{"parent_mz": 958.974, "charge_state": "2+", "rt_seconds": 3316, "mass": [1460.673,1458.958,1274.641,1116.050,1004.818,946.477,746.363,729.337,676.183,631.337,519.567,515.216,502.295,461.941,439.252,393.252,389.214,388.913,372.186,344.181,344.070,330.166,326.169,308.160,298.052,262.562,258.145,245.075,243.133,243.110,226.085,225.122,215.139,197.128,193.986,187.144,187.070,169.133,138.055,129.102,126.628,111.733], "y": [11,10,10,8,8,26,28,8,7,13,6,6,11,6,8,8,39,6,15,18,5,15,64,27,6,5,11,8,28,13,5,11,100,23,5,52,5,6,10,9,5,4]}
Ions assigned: y3 389.21, y4 502.30, y5 631.34, y6 746.36, y8 946.48, y13 1460.67, b2 243.13, b3 344.18, y1-H2O 129.10, y2-NH3 258.15, y3-NH3 372.19, y6-NH3 729.34, b2-H2O 225.12, b3-H2O 326.17, b4-H2O 439.25, a2 215.14, internal-DA 187.07, internal-NQ 243.11, internal-DE 245.08, internal-TID 330.17
Leading candidate: EITIDADNVTVDEINQK - almost certain, 99%
Intensity explained: 66% | Bonds covered: 8 of 16 | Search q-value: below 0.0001 | Measured neutral mass: 1915.933 Da

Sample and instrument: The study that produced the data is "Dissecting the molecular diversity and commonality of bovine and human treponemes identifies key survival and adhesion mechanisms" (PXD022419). Sample details: material: cell pellet. Proteins were subjected to digestion with trypsin. Acquired on Q Exactive.